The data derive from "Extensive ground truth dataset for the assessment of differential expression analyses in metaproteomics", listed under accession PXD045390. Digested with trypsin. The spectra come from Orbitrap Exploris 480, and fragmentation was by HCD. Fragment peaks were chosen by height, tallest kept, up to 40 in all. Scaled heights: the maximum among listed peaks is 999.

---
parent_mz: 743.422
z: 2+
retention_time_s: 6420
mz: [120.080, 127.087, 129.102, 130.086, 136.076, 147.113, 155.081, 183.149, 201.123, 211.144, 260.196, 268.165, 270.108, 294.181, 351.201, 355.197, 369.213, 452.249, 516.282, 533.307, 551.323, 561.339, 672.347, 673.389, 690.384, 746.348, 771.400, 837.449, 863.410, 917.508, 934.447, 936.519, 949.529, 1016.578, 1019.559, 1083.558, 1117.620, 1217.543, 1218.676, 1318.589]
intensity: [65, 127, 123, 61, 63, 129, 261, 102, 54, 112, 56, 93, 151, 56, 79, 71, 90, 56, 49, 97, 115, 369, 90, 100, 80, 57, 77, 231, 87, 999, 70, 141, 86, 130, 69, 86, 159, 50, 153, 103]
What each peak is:
mz,ion
147.113,y1 +K
673.389,y7
917.508,y9 +PF
1016.578,y10 +V
1117.620,y11 +T
1218.676,y12 +T
155.081,b2 +GP
268.165,b3 +L
369.213,b4 +T
129.102,y1-H2O
130.086,y1-NH3
351.201,b4-H2O
452.249,b5-H2O
551.323,b6-H2O
127.087,a2
183.149,int(PL-CO)
201.123,int(TV)
211.144,int(PL)
120.080,imm. F
Sequence: GPLTTVPFGELGAVK
Chance of being right: 99%
Mods: none | Molecular formula: C69H112N16O20 | Theoretical neutral mass: 1484.8239 Da | Matched intensity: 58% | Bond coverage: 7 of 14 | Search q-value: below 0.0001 | Measured neutral mass: 1484.829 Da | Order not fixed by the main ion series: G1-P2, P7-F8, G9-V14
Likely also present: GTDGAM[Oxidation]VFEPGFLK, charge 2, m/z 742.86; its peaks: y2 260.196, y5 561.339, y6 690.384, y7 837.449, y8 936.519, y9 1083.558